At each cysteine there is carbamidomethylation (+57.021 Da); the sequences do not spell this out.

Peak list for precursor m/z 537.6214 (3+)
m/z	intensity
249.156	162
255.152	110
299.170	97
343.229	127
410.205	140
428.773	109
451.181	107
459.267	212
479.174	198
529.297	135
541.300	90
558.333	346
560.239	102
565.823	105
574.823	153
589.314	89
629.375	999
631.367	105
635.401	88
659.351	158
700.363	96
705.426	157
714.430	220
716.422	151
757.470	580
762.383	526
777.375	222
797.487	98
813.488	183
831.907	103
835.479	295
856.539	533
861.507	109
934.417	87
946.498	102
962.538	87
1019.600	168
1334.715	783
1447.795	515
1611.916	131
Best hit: YLGEEYVKAVGNLR
Assignment confidence: 99%
PTMs: none; Elemental formula: C73H115N19O22; Monoisotopic mass: 1609.8464 Da; Intensity explained: 53%; From protein: Serotransferrin (TF, P02787); Protein positions: 669-682; Order not shown by the fragments: G3-E4, G11-R14
Ions assigned: 428.773 is y8^2, 459.267 is y4, 558.333 is y5, 565.823 is y10-H2O^2, 574.823 is y10^2, 629.375 is y6, 659.351 is y12-NH3^2, 757.470 is y7, 856.539 is y8, 1019.600 is y9, 1334.715 is y12, 1447.795 is y13

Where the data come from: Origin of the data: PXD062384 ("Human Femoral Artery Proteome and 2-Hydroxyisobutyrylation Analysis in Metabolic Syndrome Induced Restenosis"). Source organism: Homo sapiens. Proteins were subjected to digestion with trypsin. Recorded on timsTOF Pro. Peaks come from MaxQuant's processed lists, in which most multiply charged fragments are given as 1+.